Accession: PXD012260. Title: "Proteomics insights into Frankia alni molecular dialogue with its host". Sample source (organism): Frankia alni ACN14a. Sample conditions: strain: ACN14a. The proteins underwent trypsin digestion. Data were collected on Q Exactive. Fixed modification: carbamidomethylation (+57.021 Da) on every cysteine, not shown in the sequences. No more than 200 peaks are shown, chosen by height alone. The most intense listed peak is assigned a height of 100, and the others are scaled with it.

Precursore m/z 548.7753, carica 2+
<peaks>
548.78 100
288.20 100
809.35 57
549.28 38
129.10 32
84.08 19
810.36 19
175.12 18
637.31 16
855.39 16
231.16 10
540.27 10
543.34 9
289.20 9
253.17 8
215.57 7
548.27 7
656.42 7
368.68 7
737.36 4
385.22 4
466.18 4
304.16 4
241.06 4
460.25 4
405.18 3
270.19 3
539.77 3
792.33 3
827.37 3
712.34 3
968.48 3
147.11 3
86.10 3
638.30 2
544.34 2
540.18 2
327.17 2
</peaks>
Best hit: LRDHDGDLR, 90%
PTMs: none; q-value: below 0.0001; From protein: TetR family transcriptional regulator (FRAAL3943, Q0RIS9); Taxon: Frankia alni; Observed mass: 1095.536 Da; Residues whose order the peaks leave open: L1-R2, H4-D5, G6-D7
Fragment matches:
548.78  precursor^2
288.20  y2
809.35  b7
549.28  precursor^2 isotope
810.36  b7 isotope
175.12  y1
637.31  b5
540.27  precursor-NH3^2
289.20  y2 isotope
253.17  b2-NH3
385.22  b3
460.25  y4
405.18  b7^2
270.19  b2
539.77  precursor-H2O^2
792.33  b7-NH3
827.37  y7
712.34  y6
86.10  imm. L/I